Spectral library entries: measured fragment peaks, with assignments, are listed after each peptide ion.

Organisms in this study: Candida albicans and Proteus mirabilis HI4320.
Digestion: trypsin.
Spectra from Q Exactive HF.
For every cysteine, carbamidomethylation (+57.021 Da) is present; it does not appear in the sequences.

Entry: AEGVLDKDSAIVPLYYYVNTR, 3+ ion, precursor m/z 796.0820
m/z 183.149, intensità 999 internal PL-CO;
m/z 1188.602, intensità 803 y9+;
m/z 978.468, intensità 760 y7+;
m/z 136.076, intensità 700 immonium Y;
m/z 211.144, intensità 631 internal PL;
m/z 815.403, intensità 605 y6+;
m/z 652.341, intensità 446 y5+;
m/z 129.103, intensità 367 internal GV-CO;
m/z 986.481, intensità 351 b10+;
m/z 374.207, intensità 291 internal PLY;
m/z 175.119, intensità 274 y1+;
m/z 1091.545, intensità 254 y8+;
m/z 120.081, intensità 233;
m/z 258.109, intensità 216 b3+;
m/z 630.310, intensità 191;
m/z 816.394, intensità 174;
m/z 329.181, intensità 174 a4+;
m/z 299.139, intensità 163 internal YY-CO;
m/z 201.087, intensità 162 b2+;
m/z 489.281, intensità 156 y4+;
m/z 357.176, intensità 150 b4+;
m/z 276.166, intensità 145 y2+;
m/z 390.206, intensità 131 y3+;
m/z 968.456, intensità 131 b10-H2O+;
m/z 1099.555, intensità 128 b11+;
m/z 509.274, intensità 124;
m/z 327.132, intensità 120 internal YY;
m/z 373.179, intensità 119 y3-NH3+;
m/z 977.532, intensità 110;
m/z 882.474, intensità 110;
m/z 314.169, intensità 104;
m/z 157.098, intensità 102 internal GV;
m/z 185.130, intensità 100 internal AI;
m/z 173.128, intensità 98;
m/z 334.102, intensità 98;
m/z 515.281, intensità 98;
m/z 155.081, intensità 97;
m/z 700.329, intensità 97 internal PLYYY;
m/z 173.093, intensità 96 a2+;
m/z 828.412, intensità 94 b8+;
m/z 442.264, intensità 93;
m/z 1198.617, intensità 93 b12+;
m/z 729.359, intensità 92;
m/z 472.243, intensità 90 y4-NH3+;
m/z 1356.731, intensità 89;
m/z 483.155, intensità 89;
m/z 244.129, intensità 89 internal DK;
m/z 385.209, intensità 82 internal GVLD;
m/z 187.071, intensità 82 internal EG;
m/z 383.567, intensità 76;
m/z 517.227, intensità 75;
m/z 162.727, intensità 74;
m/z 171.113, intensità 73;
m/z 360.653, intensità 69;
m/z 256.310, intensità 65;
m/z 141.872, intensità 64
Reliability: 0.99

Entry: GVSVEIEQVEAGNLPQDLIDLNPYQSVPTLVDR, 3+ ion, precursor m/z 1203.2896
m/z 700.399, intensità 999 y6+;
m/z 1274.674, intensità 478 y11+;
m/z 341.146, intensità 460 internal PQD;
m/z 175.119, intensità 298 y1+;
m/z 454.231, intensità 298 b5-H2O+;
m/z 682.338, intensità 235 internal PQDLID;
m/z 886.498, intensità 230 y8+;
m/z 226.119, intensità 161 b3-H2O+;
m/z 567.313, intensità 156 b6-H2O+;
m/z 290.146, intensità 140 y2+;
m/z 1388.711, intensità 132 y12+;
m/z 683.354, intensità 124;
m/z 1014.563, intensità 120 y9+;
m/z 389.182, intensità 115 internal PYQ;
m/z 233.129, intensità 112 internal PY-CO;
m/z 229.118, intensità 101 internal VE;
m/z 799.478, intensità 97 y7+;
m/z 1616.829, intensità 92 y14+;
m/z 941.503, intensità 78 b9+;
m/z 261.124, intensità 75 internal PY;
m/z 316.151, intensità 73 internal SVE;
m/z 468.251, intensità 72;
m/z 458.201, intensità 71;
m/z 136.076, intensità 71 immonium Y;
m/z 842.423, intensità 67 b8+;
m/z 325.187, intensità 67 b4-H2O+;
m/z 426.237, intensità 66;
m/z 186.087, intensità 65;
m/z 201.124, intensità 64 internal VE-CO;
m/z 585.329, intensità 64 b6+;
m/z 1177.622, intensità 63 y10+;
m/z 1015.553, intensità 63;
m/z 1425.714, intensità 60 b14+;
m/z 285.157, intensità 59 internal GNL;
m/z 795.433, intensità 57;
m/z 599.302, intensità 55;
m/z 909.464, intensità 55;
m/z 472.244, intensità 55 b5+;
m/z 696.347, intensità 51 b7-H2O+;
m/z 824.406, intensità 50 b8-H2O+;
m/z 355.163, intensità 50;
m/z 539.315, intensità 46;
m/z 342.202, intensità 45 internal VEI;
m/z 1501.792, intensità 44 y13+;
m/z 457.237, intensità 43;
m/z 557.270, intensità 43;
m/z 502.299, intensità 42 y4+;
m/z 258.108, intensità 41 internal EQ;
m/z 714.361, intensità 41 b7+;
m/z 467.223, intensità 40;
m/z 312.192, intensità 40 internal PTL;
m/z 243.136, intensità 39 y4-NH3++;
m/z 294.182, intensità 38 internal PTL-H2O;
m/z 923.483, intensità 38 b9-H2O+;
m/z 389.225, intensità 38;
m/z 695.342, intensità 37;
m/z 129.103, intensità 37 a2+;
m/z 1729.898, intensità 36 y15+;
m/z 582.288, intensità 35;
m/z 371.193, intensità 35 internal IEQ;
m/z 664.333, intensità 35;
m/z 120.081, intensità 34;
m/z 785.404, intensità 34;
m/z 825.393, intensità 34 b8-NH3+;
m/z 357.176, intensità 34 internal EQV;
m/z 997.525, intensità 33 y9-NH3+;
m/z 181.097, intensità 33;
m/z 800.465, intensità 33;
m/z 372.186, intensità 32 y3-NH3+;
m/z 243.109, intensità 32 internal AGN;
m/z 1070.543, intensità 31 b10+;
m/z 159.113, intensità 31 internal VS-CO;
m/z 453.243, intensità 31 internal NLPQ;
m/z 581.292, intensità 31;
m/z 503.225, intensità 30 internal NPYQ;
m/z 187.108, intensità 30 internal VS;
m/z 767.399, intensità 30;
m/z 339.166, intensità 30 internal EQV-H2O;
m/z 300.156, intensità 29 internal VEA;
m/z 273.118, intensità 29 y2-NH3+;
m/z 215.139, intensità 29 internal TL;
m/z 636.331, intensità 29;
m/z 244.130, intensità 29 b3+;
m/z 583.277, intensità 29;
m/z 476.217, intensità 29 internal PYQS;
m/z 297.189, intensità 29;
m/z 228.134, intensità 28 internal QV;
m/z 603.345, intensità 28 y5+;
m/z 942.493, intensità 28;
m/z 526.283, intensità 28;
m/z 339.206, intensità 28 internal LPQ;
m/z 375.167, intensità 27 internal NPY;
m/z 597.286, intensità 27;
m/z 485.231, intensità 27;
m/z 409.210, intensità 27;
m/z 668.335, intensità 27;
m/z 1044.568, intensità 26;
m/z 311.173, intensità 26;
m/z 384.224, intensità 26;
m/z 1257.646, intensità 26 y11-NH3+
Reliability: 0.99